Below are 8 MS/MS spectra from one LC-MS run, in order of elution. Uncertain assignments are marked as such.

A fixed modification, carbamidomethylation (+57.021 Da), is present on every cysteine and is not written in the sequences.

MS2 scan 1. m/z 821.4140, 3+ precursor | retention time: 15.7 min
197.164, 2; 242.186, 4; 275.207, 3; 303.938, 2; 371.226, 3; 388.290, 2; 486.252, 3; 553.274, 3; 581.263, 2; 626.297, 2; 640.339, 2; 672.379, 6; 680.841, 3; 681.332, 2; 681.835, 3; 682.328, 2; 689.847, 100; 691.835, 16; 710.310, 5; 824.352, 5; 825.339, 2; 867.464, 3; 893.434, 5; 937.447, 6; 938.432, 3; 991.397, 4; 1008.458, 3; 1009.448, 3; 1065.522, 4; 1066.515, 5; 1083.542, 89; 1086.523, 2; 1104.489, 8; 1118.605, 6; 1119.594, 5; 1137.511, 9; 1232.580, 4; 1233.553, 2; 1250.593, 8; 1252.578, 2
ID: unknown

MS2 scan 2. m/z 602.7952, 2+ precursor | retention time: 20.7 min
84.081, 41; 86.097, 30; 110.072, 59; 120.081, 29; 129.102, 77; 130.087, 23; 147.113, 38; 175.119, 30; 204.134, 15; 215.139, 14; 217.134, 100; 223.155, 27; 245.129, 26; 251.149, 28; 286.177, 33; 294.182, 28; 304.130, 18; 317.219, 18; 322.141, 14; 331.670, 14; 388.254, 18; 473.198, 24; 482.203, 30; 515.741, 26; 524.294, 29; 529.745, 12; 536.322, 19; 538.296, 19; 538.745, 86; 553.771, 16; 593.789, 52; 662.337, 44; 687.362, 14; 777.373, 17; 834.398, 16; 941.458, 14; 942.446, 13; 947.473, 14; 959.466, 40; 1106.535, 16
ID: KNSPPEEEFK (prob. 0.30)
Peak labels:
538.75	y9(2+)
129.10	y1-H2O
593.79	precursor-H2O(2+)
84.08	imm(K-NH3)
147.11	y1
120.08	imm(F)
294.18	y2
130.09	y1-NH3
529.75	b9(2+)

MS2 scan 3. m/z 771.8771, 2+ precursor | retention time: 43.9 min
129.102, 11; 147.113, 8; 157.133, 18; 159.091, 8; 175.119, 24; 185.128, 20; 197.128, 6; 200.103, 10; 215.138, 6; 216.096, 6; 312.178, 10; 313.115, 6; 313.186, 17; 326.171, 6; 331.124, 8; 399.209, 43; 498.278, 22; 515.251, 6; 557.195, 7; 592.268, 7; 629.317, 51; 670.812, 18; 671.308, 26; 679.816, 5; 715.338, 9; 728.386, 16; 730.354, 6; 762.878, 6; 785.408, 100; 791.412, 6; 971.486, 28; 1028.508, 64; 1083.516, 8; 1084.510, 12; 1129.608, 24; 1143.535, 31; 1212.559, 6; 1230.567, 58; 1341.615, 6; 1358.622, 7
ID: unassigned

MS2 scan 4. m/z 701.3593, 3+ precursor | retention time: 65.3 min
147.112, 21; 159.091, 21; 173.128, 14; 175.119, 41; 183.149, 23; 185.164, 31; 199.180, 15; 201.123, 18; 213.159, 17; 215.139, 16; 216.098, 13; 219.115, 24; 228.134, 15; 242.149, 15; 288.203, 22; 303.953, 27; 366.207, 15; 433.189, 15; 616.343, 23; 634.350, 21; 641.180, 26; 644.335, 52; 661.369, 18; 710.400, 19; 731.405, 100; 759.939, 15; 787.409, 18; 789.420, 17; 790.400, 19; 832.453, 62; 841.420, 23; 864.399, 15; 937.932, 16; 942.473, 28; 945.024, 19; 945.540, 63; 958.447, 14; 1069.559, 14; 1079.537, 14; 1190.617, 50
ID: no peptide assigned

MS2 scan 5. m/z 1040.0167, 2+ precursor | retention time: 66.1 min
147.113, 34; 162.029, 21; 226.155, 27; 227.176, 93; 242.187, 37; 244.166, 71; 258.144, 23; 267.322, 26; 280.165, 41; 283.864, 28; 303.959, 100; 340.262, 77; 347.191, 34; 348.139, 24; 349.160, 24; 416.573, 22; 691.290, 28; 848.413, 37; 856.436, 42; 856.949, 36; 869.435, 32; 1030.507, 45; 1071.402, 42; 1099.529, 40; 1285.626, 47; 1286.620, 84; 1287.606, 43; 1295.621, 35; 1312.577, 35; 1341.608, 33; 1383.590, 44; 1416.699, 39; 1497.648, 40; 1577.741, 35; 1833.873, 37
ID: unknown

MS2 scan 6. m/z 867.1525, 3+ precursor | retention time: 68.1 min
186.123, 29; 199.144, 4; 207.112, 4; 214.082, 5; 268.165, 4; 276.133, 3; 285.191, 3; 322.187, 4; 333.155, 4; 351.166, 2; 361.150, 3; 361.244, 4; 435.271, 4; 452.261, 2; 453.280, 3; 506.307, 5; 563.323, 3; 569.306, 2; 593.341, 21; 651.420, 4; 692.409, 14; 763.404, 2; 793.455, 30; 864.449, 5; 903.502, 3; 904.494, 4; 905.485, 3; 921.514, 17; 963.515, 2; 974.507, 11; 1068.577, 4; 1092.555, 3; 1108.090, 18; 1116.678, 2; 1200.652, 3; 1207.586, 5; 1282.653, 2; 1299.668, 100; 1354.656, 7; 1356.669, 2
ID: no peptide assigned

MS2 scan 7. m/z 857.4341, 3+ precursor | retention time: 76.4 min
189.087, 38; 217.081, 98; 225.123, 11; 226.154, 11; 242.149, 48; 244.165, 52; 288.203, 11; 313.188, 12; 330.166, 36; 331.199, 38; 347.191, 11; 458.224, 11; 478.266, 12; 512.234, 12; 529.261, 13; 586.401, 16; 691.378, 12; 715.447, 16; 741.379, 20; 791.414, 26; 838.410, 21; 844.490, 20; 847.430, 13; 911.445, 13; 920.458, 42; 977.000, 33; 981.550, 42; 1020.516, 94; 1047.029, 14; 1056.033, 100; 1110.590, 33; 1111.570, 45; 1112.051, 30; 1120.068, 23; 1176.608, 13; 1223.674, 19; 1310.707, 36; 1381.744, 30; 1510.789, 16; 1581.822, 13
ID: no reliable match
A peptide near this m/z would explain some peaks: SELQASLEEAEASLEHEEGKILR, 3+, precursor 856.76. Ions: b2 217.08, y2 288.20, b3 330.17, b4 458.22, b5 529.26, y5 586.40, y6 715.45, y7 844.49, y8 981.55, y9 1110.59, y10 1223.67, y11 1310.71, y12 1381.74, y13 1510.79, y14 1581.82

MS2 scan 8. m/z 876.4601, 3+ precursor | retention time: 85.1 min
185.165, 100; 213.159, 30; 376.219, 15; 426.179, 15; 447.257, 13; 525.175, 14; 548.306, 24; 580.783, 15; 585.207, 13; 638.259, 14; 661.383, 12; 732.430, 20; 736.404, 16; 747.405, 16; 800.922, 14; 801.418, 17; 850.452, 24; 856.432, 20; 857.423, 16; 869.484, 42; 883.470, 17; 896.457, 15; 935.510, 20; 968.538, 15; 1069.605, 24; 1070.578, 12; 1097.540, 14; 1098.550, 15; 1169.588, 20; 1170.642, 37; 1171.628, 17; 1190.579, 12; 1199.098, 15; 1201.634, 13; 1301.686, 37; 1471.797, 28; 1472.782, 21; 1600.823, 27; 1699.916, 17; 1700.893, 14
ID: unidentified

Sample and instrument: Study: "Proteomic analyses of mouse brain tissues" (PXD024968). The biological material was derived from Mus musculus. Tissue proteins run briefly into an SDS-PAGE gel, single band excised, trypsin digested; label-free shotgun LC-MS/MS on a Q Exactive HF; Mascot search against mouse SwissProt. Digestion protease: trypsin. Recorded with HCD fragmentation (instrument: Q Exactive HF).